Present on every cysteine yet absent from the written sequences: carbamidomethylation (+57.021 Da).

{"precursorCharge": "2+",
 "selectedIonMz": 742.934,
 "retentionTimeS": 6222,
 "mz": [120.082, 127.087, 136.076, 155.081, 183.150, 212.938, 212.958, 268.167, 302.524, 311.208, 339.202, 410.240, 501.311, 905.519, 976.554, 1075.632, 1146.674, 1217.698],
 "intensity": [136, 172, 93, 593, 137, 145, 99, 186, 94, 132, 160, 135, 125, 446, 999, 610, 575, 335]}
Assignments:
  127.087 a2
  136.076 imm(Y)
  155.081 b2
  268.167 b3
  311.208 a4
  339.202 b4
  410.240 b5
  501.311 y5
  905.519 y8
  976.554 y9
  1075.632 y10
  1146.674 y11
  1217.698 y12
Assignment: GPLAAVAYQLVGGLR
Match confidence: 0.99
Elemental formula: C68H113N19O18; Theoretical neutral mass: 1483.8511 Da; Intensity explained: 88%; Backbone bonds with an ion: 7 of 14; Precursor neutral mass: 1483.853 Da; Stretches of unproven order: G1-P2, Y8-L10, V11-R15

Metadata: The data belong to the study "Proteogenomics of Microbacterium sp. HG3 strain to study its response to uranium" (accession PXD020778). The sample was taken from Microbacterium sp. Sample conditions: strain: HG3. enzyme=trypsin. Note that the instrument was Q Exactive HF.